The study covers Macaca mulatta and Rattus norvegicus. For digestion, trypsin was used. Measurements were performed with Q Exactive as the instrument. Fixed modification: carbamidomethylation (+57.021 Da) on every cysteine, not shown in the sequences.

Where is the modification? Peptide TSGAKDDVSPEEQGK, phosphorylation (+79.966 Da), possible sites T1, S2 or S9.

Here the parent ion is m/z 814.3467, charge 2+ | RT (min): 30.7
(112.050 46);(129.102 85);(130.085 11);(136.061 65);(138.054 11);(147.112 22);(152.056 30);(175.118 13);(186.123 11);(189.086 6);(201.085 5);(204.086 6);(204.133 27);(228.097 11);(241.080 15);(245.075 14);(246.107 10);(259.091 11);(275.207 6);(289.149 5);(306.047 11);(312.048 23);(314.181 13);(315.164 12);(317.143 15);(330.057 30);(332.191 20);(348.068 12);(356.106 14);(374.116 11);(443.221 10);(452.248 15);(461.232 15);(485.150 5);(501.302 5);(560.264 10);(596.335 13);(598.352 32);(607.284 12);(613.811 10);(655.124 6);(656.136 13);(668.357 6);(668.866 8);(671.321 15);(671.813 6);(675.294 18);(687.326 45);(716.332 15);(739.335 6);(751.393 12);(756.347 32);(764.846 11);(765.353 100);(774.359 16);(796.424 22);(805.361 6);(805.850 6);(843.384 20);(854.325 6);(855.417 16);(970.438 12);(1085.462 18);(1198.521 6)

b4 at 317.143, b6 at 560.264 and b7 at 675.294 will fit S9 but will not fit S2. Modification at S9 explains b4 at 317.143, b6 at 560.264 and b7 at 675.294; modification at T1 does not. The modified site is S9, giving TSGAKDDVS(ph)PEEQGK.

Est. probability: 0.99
Identified fragments:
129.102 → y1-H2O
130.085 → y1-NH3
147.112 → y1
186.123 → y2-H2O
189.086 → b2
204.133 → y2
228.097 → b3-H2O
241.080 → internal EE-H2O
246.107 → b3
259.091 → internal EE
289.149 → a4
314.181 → y3-H2O
315.164 → y3-NH3
317.143 → b4
332.191 → y3
443.221 → y4-H2O
461.232 → y4
560.264 → b6
607.284 → y11-H3PO4++
675.294 → b7
687.326 → y6
756.347 → b8-H2O
765.353 → precursor-H3PO4++
774.359 → b8
843.384 → b9-H3PO4
854.325 → y7
855.417 → y8-H3PO4
970.438 → y9-H3PO4
1085.462 → y10-H3PO4
1198.521 → b12-H3PO4